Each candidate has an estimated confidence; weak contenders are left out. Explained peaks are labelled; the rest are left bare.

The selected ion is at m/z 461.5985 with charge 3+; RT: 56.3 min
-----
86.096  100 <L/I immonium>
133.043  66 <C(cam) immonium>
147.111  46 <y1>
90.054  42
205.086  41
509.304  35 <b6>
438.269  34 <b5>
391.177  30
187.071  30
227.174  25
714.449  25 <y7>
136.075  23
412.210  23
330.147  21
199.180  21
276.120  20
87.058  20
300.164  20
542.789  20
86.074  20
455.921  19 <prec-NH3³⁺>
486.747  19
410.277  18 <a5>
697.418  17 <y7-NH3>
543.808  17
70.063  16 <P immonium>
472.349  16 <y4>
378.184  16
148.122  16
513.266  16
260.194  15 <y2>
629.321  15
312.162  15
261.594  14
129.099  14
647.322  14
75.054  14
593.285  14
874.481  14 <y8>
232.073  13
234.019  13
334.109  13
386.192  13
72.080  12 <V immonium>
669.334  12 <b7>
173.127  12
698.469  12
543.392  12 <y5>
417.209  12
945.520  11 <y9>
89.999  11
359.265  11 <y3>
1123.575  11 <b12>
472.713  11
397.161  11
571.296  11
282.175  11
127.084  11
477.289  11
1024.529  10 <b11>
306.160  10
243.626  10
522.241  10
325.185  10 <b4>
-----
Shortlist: {"VGPALAC[Carbamidomethyl]GNAIVIK": "99%"}
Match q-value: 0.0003 | Neutral mass: 1381.774 Da | Residues the ladder does not order: V1-A4, G8-N9

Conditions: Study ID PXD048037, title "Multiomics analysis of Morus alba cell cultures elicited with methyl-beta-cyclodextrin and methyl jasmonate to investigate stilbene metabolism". The sample was sourced from Morus alba. Conditions of this sample: material: suspension culture cells; extract: total protein, phenol extraction, tryptic digest; time: 24 h. Proteins were subjected to digestion with trypsin. For these measurements the instrument was 6550 iFunnel Q-TOF LC/MS and fragmentation was done by CID.